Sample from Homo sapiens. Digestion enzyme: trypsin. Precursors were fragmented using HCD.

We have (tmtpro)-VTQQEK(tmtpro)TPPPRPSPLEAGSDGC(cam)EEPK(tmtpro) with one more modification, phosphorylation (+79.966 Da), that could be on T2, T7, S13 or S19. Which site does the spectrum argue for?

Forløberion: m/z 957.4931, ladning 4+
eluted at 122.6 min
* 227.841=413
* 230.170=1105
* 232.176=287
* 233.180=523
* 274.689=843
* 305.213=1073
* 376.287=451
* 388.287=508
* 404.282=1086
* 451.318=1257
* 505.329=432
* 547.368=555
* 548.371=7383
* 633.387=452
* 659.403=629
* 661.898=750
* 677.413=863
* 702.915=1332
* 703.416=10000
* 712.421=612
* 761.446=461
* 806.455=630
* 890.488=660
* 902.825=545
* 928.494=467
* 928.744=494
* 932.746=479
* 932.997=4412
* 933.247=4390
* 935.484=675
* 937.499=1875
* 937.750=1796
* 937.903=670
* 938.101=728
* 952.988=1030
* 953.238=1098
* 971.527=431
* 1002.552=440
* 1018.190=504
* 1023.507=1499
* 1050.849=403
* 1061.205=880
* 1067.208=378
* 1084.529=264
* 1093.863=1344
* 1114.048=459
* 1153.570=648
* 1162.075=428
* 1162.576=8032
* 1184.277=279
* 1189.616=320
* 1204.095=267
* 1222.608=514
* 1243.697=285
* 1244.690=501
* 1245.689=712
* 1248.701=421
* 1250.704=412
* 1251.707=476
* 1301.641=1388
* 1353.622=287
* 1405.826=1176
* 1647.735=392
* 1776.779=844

The site is T7, that is, (tmtpro)-VTQQEK(tmtpro)T(ph)PPPRPSPLEAGSDGC(cam)EEPK(tmtpro). Placement on T7 fits b6^2 at 661.898, b4 at 761.446 and b5 at 890.488; placement on T2 does not. Localization to T7 is in line with y18^2 at 1114.048 and y19^2 at 1162.576; localization to S13 is not. On the basis of y18^2 at 1114.048, y19^2 at 1162.576 and y10 at 1353.622, the site that fits is T7, not S19.

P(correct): 95%
Assignments: y2^2 (274.689), tag ion (305.213), a1 (376.287), b1 (404.282), y1 (451.318), b2 (505.329), y2 (548.371), b3 (633.387), y3-H2O (659.403), b6^2 (661.898), y3 (677.413), b7-H3PO4^2 (703.416), b4 (761.446), y4 (806.455), b5 (890.488), precursor-H3PO4^4 (932.997), precursor-H3PO4^4 isotope (933.247), b20^3 (935.484), precursor-H2O^4 (952.988), precursor-NH3^4 (953.238), y6 (1023.507), b23^3 (1050.849), b24^3 (1093.863), y18^2 (1114.048), y19-H2O^2 (1153.570), y19^2 (1162.576), y20-H3PO4^2 (1204.095), y10 (1353.622), b7-H3PO4 (1405.826)